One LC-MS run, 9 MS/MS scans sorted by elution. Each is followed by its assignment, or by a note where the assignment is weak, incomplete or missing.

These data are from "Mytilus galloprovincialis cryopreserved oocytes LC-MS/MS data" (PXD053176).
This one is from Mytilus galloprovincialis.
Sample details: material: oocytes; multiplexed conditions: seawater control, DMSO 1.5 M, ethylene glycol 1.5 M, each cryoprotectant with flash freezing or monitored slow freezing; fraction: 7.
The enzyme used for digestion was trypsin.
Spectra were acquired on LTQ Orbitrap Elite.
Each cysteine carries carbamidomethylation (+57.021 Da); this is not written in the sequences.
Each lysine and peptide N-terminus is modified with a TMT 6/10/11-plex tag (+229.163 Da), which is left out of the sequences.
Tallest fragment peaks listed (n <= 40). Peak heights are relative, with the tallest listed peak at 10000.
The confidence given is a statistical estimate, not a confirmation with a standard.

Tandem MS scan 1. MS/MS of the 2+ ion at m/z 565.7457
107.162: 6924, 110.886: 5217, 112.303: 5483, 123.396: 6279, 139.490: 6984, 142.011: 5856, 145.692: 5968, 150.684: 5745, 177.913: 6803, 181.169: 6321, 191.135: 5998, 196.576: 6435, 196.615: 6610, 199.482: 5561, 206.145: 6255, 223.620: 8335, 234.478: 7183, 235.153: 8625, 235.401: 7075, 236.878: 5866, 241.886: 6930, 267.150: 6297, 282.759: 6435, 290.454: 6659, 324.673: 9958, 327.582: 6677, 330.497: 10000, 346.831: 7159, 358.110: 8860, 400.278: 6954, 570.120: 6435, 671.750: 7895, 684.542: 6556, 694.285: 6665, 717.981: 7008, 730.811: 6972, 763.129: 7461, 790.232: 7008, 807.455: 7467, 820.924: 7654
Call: no reliable match
Precursor neutral mass: 1129.477 Da

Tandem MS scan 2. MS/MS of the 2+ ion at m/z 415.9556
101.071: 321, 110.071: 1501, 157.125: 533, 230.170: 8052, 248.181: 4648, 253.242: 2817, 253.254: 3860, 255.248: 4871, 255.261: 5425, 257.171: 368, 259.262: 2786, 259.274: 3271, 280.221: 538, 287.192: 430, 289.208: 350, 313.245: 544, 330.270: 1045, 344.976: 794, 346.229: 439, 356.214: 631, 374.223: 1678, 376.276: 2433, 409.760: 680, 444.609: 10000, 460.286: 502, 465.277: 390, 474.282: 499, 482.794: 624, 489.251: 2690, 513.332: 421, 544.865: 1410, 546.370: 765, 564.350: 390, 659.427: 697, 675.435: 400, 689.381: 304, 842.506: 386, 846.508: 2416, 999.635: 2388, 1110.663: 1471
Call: unassigned
Precursor neutral mass: 829.897 Da

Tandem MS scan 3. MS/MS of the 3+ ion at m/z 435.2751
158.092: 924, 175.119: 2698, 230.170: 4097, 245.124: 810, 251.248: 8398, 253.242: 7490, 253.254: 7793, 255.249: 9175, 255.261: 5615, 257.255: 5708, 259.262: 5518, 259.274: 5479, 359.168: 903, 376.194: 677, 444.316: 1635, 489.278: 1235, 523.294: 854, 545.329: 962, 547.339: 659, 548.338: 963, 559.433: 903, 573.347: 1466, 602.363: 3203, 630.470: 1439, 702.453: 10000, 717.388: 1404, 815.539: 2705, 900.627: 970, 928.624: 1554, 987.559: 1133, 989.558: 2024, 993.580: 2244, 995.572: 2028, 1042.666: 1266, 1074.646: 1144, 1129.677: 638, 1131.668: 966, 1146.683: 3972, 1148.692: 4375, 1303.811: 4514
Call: KDILNSR
ID confidence: 95%
Precursor neutral mass: 1302.803 Da
Peak annotations:
| m/z | ion |
|---|---|
| 702.453 | b2 |
| 1303.811 | precursor |
| 230.170 | tag ion |
| 602.363 | y5 |
| 815.539 | b3 |
| 175.119 | y1 |
| 928.624 | b4 |
| 717.388 | y6 |
| 1042.666 | b5 |
| 489.278 | y4 |
| 900.627 | a4 |
| 158.092 | y1-17 |
| 559.433 | a1 |
| 359.168 | y3-17 |
| 245.124 | y2-17 |
| 376.194 | y3 |

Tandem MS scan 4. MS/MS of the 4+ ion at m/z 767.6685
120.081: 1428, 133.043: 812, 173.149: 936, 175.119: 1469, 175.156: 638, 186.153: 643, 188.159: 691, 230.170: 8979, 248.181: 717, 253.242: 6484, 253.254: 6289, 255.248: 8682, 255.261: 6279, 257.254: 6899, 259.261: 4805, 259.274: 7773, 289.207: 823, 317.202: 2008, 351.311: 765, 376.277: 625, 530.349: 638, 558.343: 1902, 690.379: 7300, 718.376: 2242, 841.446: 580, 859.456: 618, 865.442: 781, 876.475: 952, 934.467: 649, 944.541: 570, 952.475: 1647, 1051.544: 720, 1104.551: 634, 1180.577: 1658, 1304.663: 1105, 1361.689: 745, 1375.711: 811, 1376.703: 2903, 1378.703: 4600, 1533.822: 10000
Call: no peptide assigned
Precursor neutral mass: 3066.645 Da

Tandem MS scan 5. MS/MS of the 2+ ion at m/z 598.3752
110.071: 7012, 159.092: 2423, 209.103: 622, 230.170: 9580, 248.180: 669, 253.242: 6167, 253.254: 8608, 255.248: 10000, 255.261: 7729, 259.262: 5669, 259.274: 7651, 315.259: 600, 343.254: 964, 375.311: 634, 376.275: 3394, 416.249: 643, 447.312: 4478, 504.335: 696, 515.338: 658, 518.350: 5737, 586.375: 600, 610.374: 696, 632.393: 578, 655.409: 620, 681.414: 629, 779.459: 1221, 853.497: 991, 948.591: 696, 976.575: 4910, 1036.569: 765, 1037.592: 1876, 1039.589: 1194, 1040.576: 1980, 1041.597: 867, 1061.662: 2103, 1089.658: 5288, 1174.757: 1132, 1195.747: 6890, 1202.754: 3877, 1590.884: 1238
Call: ITASFAK
ID confidence: 60%
Precursor neutral mass: 1194.736 Da
Peak annotations:
| m/z | ion |
|---|---|
| 230.170 | tag ion |
| 1195.747 | precursor |
| 447.312 | y2 |
| 376.275 | y1 |
| 853.497 | y6 |
| 343.254 | b1 |
| 515.338 | b3 |
| 681.414 | y4 |
| 315.259 | a1 |
Apparently also in the isolation window: YKPEIIWSDGSHAAK, charge 4, m/z 598.09; its peaks: y3 518.350, y4 655.409, b6 1202.754, b9 1590.884

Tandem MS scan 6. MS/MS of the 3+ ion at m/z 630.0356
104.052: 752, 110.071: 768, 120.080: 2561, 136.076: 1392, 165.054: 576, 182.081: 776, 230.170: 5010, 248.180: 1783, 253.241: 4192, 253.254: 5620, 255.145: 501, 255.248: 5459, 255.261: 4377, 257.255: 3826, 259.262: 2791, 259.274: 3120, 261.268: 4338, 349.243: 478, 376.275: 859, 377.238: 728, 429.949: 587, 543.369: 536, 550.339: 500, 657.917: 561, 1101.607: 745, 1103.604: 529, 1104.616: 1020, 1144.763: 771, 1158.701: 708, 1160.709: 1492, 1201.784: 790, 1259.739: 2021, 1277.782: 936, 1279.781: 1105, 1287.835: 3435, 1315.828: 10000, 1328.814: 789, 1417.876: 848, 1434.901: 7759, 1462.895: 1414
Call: KKAEGNFMLY
ID confidence: 50%
Precursor neutral mass: 1887.085 Da
Peak annotations:
| m/z | ion |
|---|---|
| 1315.828 | b6 |
| 1434.901 | a7 |
| 230.170 | tag ion |
| 1287.835 | a6 |
| 120.080 | Imm-F |
| 1462.895 | b7 |
| 136.076 | Imm-Y |
| 1201.784 | b5 |
| 182.081 | y1 |
| 1144.763 | b4 |
| 104.052 | Imm-M |

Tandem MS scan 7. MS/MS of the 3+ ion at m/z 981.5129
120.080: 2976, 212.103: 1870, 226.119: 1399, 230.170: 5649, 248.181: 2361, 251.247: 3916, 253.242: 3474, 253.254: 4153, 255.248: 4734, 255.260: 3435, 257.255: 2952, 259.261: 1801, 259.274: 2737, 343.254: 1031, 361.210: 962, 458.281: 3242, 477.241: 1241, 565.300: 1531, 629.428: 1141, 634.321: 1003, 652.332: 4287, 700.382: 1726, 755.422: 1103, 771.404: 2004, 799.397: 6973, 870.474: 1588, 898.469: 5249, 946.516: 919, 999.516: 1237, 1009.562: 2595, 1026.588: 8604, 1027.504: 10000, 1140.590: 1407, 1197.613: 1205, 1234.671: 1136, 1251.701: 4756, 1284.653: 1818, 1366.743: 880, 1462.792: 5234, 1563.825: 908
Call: RFSYDEILSVQQITSFFSRM(ox)SR
ID confidence: 60%
Precursor neutral mass: 2941.517 Da
Peak annotations:
| m/z | ion |
|---|---|
| 1027.504 | b6 |
| 799.397 | y6 |
| 230.170 | tag ion |
| 898.469 | b5 |
| 652.332 | y5 |
| 120.080 | Imm-F |
| 870.474 | a5 |
| 565.300 | y4 |
| 1140.590 | b7 |
| 999.516 | a6 |
| 634.321 | y5-18 |
| 946.516 | b14-18^2 |

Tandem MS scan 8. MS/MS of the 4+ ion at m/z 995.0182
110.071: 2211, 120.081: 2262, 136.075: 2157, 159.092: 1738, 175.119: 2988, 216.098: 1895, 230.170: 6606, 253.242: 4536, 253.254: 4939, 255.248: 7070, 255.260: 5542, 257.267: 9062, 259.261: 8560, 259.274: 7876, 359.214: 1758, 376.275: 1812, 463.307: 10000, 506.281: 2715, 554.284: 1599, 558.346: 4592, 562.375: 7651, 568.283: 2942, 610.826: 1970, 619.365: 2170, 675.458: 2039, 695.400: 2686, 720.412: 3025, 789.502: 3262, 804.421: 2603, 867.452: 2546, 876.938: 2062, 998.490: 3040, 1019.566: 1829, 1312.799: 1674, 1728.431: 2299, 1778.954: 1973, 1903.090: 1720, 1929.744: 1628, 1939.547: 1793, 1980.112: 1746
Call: none found
Precursor neutral mass: 3976.044 Da

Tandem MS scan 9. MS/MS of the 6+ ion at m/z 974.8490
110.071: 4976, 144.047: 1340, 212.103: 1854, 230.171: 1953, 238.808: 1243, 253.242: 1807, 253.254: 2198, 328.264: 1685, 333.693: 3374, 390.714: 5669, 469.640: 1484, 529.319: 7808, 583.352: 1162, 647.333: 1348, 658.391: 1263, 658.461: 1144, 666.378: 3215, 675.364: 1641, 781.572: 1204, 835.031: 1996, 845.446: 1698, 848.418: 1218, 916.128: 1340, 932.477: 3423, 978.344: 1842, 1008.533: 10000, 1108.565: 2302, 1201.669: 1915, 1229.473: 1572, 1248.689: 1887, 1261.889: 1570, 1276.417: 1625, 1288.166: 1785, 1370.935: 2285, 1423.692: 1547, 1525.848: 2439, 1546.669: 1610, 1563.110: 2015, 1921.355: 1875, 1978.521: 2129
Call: unidentified
Precursor neutral mass: 5843.050 Da